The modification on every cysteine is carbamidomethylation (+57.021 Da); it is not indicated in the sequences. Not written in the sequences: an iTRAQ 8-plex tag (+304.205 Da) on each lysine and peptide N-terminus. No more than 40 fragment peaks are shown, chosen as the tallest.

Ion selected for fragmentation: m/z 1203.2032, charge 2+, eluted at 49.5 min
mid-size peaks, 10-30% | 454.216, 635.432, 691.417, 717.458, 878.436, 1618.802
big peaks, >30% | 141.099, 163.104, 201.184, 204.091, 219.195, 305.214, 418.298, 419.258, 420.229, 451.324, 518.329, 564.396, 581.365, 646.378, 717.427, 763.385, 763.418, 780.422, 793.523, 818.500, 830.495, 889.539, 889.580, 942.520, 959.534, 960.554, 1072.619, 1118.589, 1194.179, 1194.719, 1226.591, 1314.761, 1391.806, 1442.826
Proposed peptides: {"NVQALEIELQSQLALK": "99%"}
PTMs: only the fixed ones
Calculated monoisotopic mass: 2404.4151 Da
Error: -9.7 ppm
Annotation:
ion	m/z
cleaved tag	305.214
b1	419.258
y1	451.324
b2	518.329
y2	564.396
y3	635.432
b3	646.378
b4	717.427
b5	830.495
b6-NH3	942.520
b6	959.534
b7	1072.619
precursor-NH3(2+)	1194.719
b9	1314.761
b10	1442.826

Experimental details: Organism(s): Arachis hypogaea. Recorded for this sample: run type: fraction series; material: shell; extract: high-pH reversed-phase peptide fraction; itraq channels: mixed treatment conditions. Proteolysis: trypsin. The mass spectrometer was TripleTOF 5600.